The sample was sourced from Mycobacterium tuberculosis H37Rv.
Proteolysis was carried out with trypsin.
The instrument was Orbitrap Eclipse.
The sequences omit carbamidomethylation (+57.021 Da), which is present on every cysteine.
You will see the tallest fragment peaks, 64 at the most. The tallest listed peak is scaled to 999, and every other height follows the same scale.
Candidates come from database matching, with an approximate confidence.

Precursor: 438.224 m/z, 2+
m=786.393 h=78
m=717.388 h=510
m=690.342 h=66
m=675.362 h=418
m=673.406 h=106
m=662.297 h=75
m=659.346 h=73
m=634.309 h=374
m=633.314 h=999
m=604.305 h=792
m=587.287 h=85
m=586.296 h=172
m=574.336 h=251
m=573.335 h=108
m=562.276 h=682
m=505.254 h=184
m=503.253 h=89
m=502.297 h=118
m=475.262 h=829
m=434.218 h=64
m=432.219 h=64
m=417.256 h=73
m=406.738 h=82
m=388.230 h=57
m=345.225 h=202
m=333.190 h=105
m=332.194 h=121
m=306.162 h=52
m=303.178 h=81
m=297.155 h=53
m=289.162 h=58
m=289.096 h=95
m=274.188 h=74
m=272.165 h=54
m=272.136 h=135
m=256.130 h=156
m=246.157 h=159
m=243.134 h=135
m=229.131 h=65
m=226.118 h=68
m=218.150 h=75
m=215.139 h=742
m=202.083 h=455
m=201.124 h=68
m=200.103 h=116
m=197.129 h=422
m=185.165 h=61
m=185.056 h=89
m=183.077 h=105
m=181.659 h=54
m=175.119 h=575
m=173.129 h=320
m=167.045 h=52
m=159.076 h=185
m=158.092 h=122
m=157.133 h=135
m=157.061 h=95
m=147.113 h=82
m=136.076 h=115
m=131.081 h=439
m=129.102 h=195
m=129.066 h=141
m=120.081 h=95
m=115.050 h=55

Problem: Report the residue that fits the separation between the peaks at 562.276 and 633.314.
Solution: Gap of 71.038 observed, consistent with residue mass 71.037 for alanine (A).

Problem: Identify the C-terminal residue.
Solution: Residue: arginine (R).

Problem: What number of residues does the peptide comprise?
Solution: Residue count: 8.

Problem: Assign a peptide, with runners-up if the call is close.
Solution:
1. EIAGCVAR (0.99)

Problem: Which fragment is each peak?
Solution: 633.314 is y6, 215.139 is a2, 562.276 is y5, 175.119 is y1, 345.225 is y3, 505.254 is y4, 246.157 is y2, 243.134 is b2, 158.092 is y1-NH3, 289.096 is internal AGC, 229.131 is y2-NH3
Likely co-fragmented peptide: SALESVNR, charge 2, m/z 438.23; its peaks: 159.076 is b2, 289.162 is y2, 388.230 is y3, 475.262 is y4, 604.305 is y5, 717.388 is y6